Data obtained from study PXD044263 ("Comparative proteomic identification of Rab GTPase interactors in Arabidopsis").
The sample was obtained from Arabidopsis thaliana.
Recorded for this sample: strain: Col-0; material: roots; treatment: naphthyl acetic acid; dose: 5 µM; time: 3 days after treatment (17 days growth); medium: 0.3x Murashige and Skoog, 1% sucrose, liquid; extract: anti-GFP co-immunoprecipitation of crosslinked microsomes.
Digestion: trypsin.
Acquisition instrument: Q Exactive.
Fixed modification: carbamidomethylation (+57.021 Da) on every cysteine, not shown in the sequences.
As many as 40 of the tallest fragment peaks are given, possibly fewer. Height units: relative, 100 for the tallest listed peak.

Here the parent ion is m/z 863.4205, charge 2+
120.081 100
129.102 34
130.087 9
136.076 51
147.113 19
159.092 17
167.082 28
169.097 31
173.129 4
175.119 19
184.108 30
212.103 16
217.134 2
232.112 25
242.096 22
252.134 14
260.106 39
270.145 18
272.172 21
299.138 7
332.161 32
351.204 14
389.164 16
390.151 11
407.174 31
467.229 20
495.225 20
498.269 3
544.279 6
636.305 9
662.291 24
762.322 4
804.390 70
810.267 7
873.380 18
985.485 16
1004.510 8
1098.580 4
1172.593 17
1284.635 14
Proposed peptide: QMFFPATVPAYYYK (prob. 99%)
Mods: none
Formula: C86H116N16O20S
Calculated mass: 1724.8273 Da
Share of listed intensity explained: 68%
Cleavages seen: 7 of 13
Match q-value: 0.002
Measured neutral mass: 1724.826 Da
Fragment annotation: 120.081 -> immonium F | 804.390 -> y6 | 136.076 -> immonium Y | 260.106 -> b2 | 129.102 -> y1-H2O | 332.161 -> internal PAY | 169.097 -> internal PA | 407.174 -> b3 | 232.112 -> a2 | 242.096 -> b2-H2O | 495.225 -> internal PAYY | 147.113 -> y1 | 270.145 -> internal PAT | 1172.593 -> y10 | 389.164 -> b3-H2O | 252.134 -> internal PAT-H2O | 390.151 -> b3-NH3 | 130.087 -> y1-NH3 | 636.305 -> y4 | 1004.510 -> y8